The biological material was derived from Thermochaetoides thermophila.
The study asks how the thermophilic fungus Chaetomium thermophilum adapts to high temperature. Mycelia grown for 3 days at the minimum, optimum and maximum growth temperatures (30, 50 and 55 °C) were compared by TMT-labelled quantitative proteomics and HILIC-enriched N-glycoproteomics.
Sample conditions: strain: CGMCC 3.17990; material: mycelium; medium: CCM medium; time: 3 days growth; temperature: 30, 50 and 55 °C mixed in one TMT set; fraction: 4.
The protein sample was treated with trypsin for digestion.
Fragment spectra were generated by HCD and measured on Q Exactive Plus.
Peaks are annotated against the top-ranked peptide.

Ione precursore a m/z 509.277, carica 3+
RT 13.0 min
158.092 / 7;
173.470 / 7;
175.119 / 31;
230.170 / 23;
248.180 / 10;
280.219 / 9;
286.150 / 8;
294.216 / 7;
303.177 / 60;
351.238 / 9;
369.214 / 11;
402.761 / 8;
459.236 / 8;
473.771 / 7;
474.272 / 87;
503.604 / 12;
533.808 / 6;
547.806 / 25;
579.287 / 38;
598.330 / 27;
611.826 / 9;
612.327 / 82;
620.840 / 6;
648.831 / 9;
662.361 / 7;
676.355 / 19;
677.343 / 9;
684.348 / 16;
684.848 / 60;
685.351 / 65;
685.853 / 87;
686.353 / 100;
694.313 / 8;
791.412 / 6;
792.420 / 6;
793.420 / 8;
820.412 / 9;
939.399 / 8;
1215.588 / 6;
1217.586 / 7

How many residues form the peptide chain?
Number of residues: 8.

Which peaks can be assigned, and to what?
175.119 [y1], 303.177 [y2], 579.287 [y4], 694.313 [y5], 939.399 [y7], 294.216 [b1^2+], 351.238 [b2^2+], 474.272 [b4^2+], 547.806 [b5^2+], 612.327 [b6^2+], 676.355 [b7^2+], 158.092 [y1-NH3], 286.150 [y2-NH3], 503.604 [precursor-NH3^3+], 230.170 [cleaved tag]

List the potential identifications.
1. (+229.16)-K(+229.16)NMDFEQR 0.99

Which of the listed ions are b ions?
b1, b2, b4, b5, b6 and b7.

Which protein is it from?
TRAM, LAG1 and CLN8 domain-containing protein (CTHT_0003270, G0RZK4, Chaetomium thermophilum), residues 102 to 109.